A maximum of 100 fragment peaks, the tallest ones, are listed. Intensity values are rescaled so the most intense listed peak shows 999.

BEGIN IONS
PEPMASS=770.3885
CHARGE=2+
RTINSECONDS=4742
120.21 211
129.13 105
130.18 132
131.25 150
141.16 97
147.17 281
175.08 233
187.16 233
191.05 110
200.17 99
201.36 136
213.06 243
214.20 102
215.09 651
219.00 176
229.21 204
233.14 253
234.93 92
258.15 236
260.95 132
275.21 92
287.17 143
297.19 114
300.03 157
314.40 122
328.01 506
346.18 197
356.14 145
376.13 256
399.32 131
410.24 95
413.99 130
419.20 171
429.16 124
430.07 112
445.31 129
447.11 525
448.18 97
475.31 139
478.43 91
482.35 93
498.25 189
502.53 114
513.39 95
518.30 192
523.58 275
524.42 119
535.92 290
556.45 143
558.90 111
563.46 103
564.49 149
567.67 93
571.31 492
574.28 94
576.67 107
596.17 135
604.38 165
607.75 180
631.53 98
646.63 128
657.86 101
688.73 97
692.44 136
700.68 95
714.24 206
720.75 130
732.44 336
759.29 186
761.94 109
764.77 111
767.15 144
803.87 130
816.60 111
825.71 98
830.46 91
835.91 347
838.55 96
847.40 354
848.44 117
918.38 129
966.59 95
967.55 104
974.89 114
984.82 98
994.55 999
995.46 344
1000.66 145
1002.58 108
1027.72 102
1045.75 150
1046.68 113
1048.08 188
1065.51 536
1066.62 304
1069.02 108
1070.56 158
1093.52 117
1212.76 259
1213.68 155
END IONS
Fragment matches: 147.17 is y1 | 275.21 is y2 | 346.18 is y3 | 445.31 is y4 | 732.44 is y7 | 847.40 is y8 | 994.55 is y9 | 1065.51 is y10 | 1212.76 is y11 | 215.09 is b2 | 328.01 is b3 | 475.31 is b4 | 129.13 is y1-18 | 258.15 is y2-17 | 187.16 is a2 | 518.30 is a5 | 120.21 is imm F | 848.44 is y8 M+1 | 995.46 is y9 M+1 | 1066.62 is y10 M+1 | 1213.68 is y11 M+1
Match: VDLFAFDTEGVAQK
Posterior probability: 0.99
Modifications: none | Formula: C70H106N16O23 | Monoisotopic mass: 1538.7617 Da | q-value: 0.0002 | Observed mass: 1538.762 Da

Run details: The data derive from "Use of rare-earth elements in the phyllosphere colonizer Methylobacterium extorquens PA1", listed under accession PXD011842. Sample source (organism): Methylorubrum extorquens PA1. Sample details: strain: PA1; material: bacterial cells. Proteins were cut into peptides with trypsin. Acquisition: HCD on Orbitrap Fusion. Fragment tolerance: 0.5 m/z.